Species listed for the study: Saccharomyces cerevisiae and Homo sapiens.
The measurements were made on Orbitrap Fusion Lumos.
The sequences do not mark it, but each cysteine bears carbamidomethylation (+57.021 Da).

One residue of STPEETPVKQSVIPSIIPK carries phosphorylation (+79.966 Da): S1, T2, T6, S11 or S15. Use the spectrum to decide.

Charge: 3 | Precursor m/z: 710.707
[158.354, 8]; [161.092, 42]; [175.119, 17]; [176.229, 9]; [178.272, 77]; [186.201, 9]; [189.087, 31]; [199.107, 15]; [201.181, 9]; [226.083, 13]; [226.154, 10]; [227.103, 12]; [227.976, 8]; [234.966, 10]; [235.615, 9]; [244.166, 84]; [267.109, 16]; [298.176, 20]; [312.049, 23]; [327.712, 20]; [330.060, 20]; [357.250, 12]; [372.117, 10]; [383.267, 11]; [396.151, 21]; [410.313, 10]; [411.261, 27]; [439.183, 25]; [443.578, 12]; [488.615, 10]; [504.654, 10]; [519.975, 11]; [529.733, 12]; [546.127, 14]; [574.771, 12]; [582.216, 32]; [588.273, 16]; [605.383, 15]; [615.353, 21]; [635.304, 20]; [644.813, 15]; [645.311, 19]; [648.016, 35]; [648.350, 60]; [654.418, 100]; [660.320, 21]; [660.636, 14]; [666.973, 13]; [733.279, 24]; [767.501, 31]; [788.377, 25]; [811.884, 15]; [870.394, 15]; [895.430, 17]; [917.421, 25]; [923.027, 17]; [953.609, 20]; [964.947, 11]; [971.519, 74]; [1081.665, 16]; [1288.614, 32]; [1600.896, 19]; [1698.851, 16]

Localization to T6 is in line with b_2 at 189.087 and y_17²⁺ at 971.519; localization to T2 is not. Modification at T6 explains b_2 at 189.087 and y_17²⁺ at 971.519; modification at S1 does not. Placement on T6 fits y_11²⁺ at 605.383, y_9 at 953.609 and y_10 at 1081.665; placement on S11 does not. The peptide is STPEET[Phospho]PVKQSVIPSIIPK, with the modification on T6.

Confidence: high
Identified fragments:
a_2 161.092
b_2 189.087
y_2-H2O 226.154
y_2 244.166
IPS internal 298.176
y_6²⁺ 327.712
y_3 357.250
IPSI internal 411.261
y_11²⁺ 605.383
y_17³⁺ 648.016
y_17³⁺ M+1 648.350
y_6 654.418
PEET[Phospho]PV internal 733.279
y_7 767.501
y_9 953.609
y_17²⁺ 971.519
y_10 1081.665